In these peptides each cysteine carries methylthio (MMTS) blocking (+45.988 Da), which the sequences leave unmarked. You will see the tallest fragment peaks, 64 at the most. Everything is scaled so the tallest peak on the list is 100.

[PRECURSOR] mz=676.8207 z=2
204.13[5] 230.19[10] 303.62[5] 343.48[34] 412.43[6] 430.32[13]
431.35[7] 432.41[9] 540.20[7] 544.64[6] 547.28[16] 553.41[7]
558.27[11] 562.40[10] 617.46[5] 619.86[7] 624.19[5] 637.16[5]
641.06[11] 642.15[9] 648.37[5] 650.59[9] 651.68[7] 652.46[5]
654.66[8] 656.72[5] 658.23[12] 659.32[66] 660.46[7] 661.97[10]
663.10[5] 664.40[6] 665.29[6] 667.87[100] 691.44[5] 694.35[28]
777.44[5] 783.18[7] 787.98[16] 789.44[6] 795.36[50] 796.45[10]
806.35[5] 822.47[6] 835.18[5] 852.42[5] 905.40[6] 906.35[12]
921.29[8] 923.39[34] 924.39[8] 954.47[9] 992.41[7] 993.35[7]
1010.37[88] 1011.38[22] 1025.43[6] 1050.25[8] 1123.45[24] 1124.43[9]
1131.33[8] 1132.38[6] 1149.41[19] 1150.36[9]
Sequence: NDLSQTFDQ(deam)VGK - high
Mods: deamidation on Q9
Molecular formula: C57H89N15O23
Monoisotopic mass: 1351.6256 Da
Mass error: +0.9 ppm
Share of listed intensity explained: 75%
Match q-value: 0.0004
Source protein: EF-hand domain-containing protein (BEMITA_LOCUS13021, A0A9P0FA61)
Residues the ladder does not order: G11-K12
Assignments: 204.13 is y2 | 230.19 is b2 | 343.48 is b3 | 430.32 is b4 | 432.41 is y4 | 540.20 is b5-H2O | 547.28 is y5 | 558.27 is b5 | 562.40 is y10++ | 619.86 is y11++ | 659.32 is b6 | 660.46 is b6 13C | 667.87 is parent-H2O++ | 694.35 is y6 | 777.44 is y7-H2O | 789.44 is b7-NH3 | 795.36 is y7 | 796.45 is y7 13C | 806.35 is b7 | 905.40 is y8-H2O | 906.35 is y8-NH3 | 921.29 is b8 | 923.39 is y8 | 924.39 is y8 13C | 992.41 is y9-H2O | 1010.37 is y9 | 1011.38 is y9 13C | 1050.25 is b9 | 1123.45 is y10 | 1124.43 is y10 13C | 1149.41 is b10 | 1150.36 is b10 13C

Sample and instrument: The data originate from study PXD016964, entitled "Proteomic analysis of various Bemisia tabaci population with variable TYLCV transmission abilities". Species of origin: Bemisia tabaci. Experimental condition: material: whole adult insects; medium: cotton seedlings. Proteins were digested with trypsin. Spectra were acquired on LTQ Orbitrap Velos. Fragments were measured at unit resolution, so match them within 0.5 m/z.